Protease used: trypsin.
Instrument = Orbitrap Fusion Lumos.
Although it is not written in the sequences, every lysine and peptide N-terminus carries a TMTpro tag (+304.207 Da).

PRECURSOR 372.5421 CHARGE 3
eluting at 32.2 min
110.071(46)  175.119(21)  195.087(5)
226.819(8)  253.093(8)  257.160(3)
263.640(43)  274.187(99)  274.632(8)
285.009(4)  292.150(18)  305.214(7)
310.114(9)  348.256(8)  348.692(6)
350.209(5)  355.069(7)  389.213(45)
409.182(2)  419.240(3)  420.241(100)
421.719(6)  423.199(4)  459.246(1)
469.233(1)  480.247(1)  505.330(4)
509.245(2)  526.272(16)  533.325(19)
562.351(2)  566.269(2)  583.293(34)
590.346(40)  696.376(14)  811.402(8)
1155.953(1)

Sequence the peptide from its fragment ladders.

Given a precursor m/z of 372.5421 and a charge of 3+, the neutral mass equals 1114.604 Da.

Start at 19.018 (water plus a proton) and follow the y series from the C-terminus:
y1 175.119: +156.101 = R
y2 274.187: +99.068 = V
y3 389.213: +115.026 = D
y4 526.272: +137.059 = H
y5 583.293: +57.021 = G
y6 696.376: +113.083 = L/I
Step from the final y ion to the whole peptide (MH+): 419.24 = D with the terminal +304.21

We read the b series from the N-terminus, starting from a proton (1.007):
b1 420.241: +419.234 = D with the terminal +304.21
b2 533.325: +113.084 = L/I
b3 590.346: +57.021 = G

The sequence assigned to this spectrum is DLGHDVR, and its computed mass is 1114.606 Da. These steps cannot tell L from I.

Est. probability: 99%
Fragment matches: 175.119 y1 +R; 274.187 y2 +V; 389.213 y3 +D; 526.272 y4 +H; 263.640 y4^2; 583.293 y5 +G; 292.150 y5^2; 696.376 y6 +L; 348.692 y6^2; 420.241 b1 +D; 533.325 b2 +L; 590.346 b3 +G; 421.719 b5^2 +HD; 257.160 y2-NH3; 509.245 y4-NH3; 566.269 y5-NH3; 505.330 a2; 562.351 a3; 195.087 int GH; 253.093 int HD; 310.114 int GHD; 409.182 int GHDV; 423.199 int LGHD; 110.071 imm H; 305.214 whole tag